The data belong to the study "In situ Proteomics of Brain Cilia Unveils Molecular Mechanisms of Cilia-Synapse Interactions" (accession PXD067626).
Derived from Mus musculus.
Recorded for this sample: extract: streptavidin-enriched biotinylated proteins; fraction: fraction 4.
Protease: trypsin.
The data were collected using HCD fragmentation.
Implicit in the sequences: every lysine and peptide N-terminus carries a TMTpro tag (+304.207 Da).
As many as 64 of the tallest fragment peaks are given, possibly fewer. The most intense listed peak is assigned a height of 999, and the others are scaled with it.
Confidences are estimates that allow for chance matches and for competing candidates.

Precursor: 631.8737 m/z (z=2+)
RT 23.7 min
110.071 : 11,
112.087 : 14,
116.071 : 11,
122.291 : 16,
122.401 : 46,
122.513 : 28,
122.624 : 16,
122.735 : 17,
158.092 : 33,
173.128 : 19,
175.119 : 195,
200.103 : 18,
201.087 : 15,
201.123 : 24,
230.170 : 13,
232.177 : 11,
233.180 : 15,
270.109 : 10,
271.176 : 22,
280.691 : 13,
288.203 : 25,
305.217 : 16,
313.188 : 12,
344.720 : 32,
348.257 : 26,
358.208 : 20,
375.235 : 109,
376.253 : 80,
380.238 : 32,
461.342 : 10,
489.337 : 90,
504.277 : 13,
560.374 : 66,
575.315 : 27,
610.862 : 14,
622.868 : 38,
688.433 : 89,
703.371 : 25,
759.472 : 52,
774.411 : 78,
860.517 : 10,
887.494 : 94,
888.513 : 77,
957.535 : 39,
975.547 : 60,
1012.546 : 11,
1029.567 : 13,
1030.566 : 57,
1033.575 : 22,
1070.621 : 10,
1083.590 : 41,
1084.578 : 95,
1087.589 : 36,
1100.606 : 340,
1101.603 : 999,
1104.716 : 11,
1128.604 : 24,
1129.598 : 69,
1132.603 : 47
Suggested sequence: AIAQAESLR (prob. 0.99)
Mods: only the fixed ones
Molecular formula: C48[13C]7H96N14[15N]2O17
Precursor error: +1.1 ppm
Explained intensity: 38%
Cleavages seen: 8 of 8
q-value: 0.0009
Protein: Small ribosomal subunit protein uS3 (Rps3, P62908)
Position in protein: 98-106
Protein's organism: Mus musculus
Termini: one end was not made by the enzyme
Marked peaks: 112.087 is Imm-R-NH3 | 158.092 is y1-NH3 | 175.119 is y1 | 271.176 is y2-NH3 | 288.203 is y2 | 305.217 is cleaved tag | 313.188 is internal IAQ | 348.257 is a1 | 358.208 is y3-NH3 | 375.235 is y3 | 376.253 is b1 | 461.342 is a2 | 489.337 is b2 | 504.277 is y4 | 560.374 is b3 | 575.315 is y5 | 622.868 is precursor-H2O++ | 688.433 is b4 | 703.371 is y6 | 759.472 is b5 | 774.411 is y7 | 860.517 is a6 | 887.494 is y8 | 888.513 is b6 | 957.535 is b7-H2O | 975.547 is b7 | 1070.621 is b8-H2O